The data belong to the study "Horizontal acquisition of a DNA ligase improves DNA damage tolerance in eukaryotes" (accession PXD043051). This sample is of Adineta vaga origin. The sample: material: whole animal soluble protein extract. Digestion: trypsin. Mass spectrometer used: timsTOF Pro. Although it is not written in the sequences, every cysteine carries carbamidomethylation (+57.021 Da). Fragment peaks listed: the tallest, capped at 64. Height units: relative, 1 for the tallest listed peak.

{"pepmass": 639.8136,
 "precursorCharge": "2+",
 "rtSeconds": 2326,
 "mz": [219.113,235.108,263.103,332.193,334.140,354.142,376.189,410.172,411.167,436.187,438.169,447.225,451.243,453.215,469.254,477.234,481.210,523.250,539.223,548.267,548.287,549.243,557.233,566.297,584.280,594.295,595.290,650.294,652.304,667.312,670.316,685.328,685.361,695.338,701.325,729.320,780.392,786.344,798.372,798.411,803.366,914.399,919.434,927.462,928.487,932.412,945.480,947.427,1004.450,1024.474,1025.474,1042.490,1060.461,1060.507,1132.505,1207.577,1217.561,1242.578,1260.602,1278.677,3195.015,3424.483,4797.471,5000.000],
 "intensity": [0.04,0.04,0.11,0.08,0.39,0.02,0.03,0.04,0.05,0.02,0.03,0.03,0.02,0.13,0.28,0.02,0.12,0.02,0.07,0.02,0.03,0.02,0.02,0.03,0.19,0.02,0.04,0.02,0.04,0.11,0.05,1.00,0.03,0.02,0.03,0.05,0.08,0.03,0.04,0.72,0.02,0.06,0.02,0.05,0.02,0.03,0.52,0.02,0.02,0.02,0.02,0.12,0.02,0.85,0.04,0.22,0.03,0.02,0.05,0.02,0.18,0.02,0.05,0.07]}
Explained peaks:
y3+: 332.193
y4+: 469.254
y5+: 584.280
y6+: 685.328
y7+: 798.411
y8+: 945.480
y9+: 1060.507
y10+: 1207.577
b2+: 219.113
b3+: 334.140
b4+: 481.210
b5+: 594.295
b6+: 695.338
b8+: 947.427
b9+: 1004.450
b10+: 1132.505
y4-H2O+: 451.243
y6-H2O+: 667.312
y8-H2O+: 927.462
y9-H2O+: 1042.490
y10-H2O++: 595.290
a4+: 453.215
a5+: 566.297
a8+: 919.434
int FD-CO: 235.108
int FD: 263.103
int TDH: 354.142
int DFI: 376.189
int FDF: 410.172
int DFIT: 477.234
Leading candidate: AFDFITDHGQK (0.99)
Formula: C58H83N15O18 | Monoisotopic mass: 1277.6041 Da | Error: +6.7 ppm | Intensity explained: 81% | Cleavages seen: 10 of 10 | Residues whose order the peaks leave open: none